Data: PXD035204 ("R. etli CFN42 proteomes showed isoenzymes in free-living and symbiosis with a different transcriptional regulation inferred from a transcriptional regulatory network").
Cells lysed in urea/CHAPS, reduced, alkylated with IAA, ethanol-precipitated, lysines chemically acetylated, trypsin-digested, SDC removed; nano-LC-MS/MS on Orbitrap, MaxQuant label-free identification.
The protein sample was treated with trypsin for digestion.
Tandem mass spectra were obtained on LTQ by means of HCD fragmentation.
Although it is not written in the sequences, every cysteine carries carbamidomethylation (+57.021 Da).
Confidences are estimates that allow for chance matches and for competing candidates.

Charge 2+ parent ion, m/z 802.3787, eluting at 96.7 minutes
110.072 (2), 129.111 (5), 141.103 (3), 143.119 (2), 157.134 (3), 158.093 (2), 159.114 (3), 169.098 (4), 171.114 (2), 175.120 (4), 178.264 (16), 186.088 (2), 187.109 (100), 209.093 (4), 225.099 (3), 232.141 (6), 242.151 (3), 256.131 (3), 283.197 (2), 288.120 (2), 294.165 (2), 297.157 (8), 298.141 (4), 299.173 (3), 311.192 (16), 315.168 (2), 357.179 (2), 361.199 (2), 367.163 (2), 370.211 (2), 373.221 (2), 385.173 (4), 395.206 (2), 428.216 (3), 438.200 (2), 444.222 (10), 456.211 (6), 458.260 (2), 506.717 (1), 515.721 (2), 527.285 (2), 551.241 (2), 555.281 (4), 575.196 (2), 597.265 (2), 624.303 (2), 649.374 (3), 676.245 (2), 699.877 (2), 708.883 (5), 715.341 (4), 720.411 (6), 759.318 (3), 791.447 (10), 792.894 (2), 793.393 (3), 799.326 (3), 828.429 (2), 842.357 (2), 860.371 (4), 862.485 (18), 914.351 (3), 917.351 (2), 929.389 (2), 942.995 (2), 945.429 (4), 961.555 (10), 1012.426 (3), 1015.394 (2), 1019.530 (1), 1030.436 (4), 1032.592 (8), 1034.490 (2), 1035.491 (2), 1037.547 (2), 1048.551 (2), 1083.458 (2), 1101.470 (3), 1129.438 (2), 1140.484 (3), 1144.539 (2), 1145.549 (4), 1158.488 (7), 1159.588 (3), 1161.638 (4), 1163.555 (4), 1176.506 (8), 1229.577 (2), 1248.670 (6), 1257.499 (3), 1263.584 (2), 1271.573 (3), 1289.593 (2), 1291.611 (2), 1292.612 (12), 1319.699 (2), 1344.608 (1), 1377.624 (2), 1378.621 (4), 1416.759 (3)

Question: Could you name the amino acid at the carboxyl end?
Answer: A, alanine.

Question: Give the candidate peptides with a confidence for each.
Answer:
1) ALGGESEDTSTAGLQPA | confident

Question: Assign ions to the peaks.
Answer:
* 157.13 = a2
* 169.10 = y2-H2O
* 187.11 = y2
* 242.15 = b3
* 297.16 = y3-H2O
* 298.14 = y3-NH3
* 299.17 = b4
* 315.17 = y3
* 357.18 = int LGGE
* 370.21 = int AGLQ
* 428.22 = b5
* 759.32 = b8
* 842.36 = b9-H2O
* 860.37 = b9
* 929.39 = b10-H2O
* 1030.44 = b11-H2O
* 1101.47 = b12-H2O
* 1158.49 = b13-H2O
* 1176.51 = b13
* 1271.57 = b14-H2O
* 1289.59 = b14
* 1344.61 = y14-H2O

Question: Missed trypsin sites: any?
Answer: Missed cleavages: none.